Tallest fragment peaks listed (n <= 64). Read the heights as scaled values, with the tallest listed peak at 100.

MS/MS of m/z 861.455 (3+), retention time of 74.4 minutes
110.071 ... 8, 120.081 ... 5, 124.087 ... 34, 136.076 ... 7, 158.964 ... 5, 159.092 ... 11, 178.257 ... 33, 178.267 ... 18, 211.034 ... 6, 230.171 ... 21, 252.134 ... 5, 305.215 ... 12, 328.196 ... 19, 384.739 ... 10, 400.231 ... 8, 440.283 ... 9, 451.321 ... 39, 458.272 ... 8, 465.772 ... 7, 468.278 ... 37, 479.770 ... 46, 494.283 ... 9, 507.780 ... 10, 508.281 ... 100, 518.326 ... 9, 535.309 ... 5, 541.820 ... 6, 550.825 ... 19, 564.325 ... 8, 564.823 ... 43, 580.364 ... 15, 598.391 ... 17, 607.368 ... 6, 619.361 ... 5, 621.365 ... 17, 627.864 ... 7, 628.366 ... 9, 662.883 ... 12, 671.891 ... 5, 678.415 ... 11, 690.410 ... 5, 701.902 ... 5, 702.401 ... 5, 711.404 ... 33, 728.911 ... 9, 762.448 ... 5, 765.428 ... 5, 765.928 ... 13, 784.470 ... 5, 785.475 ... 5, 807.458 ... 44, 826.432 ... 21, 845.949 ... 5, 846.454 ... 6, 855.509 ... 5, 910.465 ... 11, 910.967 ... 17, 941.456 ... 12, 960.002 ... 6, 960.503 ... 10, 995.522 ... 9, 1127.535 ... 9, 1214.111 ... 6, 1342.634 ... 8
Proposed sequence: (+304.21)-NVHLFATPLEANLEEAEPGAR - 55% or (+304.21)-VHESLYC(+57.02)AAGAWALALAYRR - 5% or anything else - 40%
More than one sequence is compatible with the scan.
Annotated peaks (first sequence): 400.231: y_4 | 518.326: b_2 | 328.196: b_3++ | 384.739: b_4++ | 458.272: b_5++ | 535.309: b_7-H2O++ | 110.071: immonium H | 120.081: immonium F | 305.215: whole tag

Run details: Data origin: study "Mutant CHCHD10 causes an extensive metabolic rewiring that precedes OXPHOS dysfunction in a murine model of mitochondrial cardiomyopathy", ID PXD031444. The sample originates from Mus musculus. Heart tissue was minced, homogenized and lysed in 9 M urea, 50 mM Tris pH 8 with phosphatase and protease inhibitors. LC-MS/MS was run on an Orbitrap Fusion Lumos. Conditions of this sample: material: heart. Digest: trypsin. The fragmentation method was HCD, and the measurements were made on Orbitrap Fusion Lumos.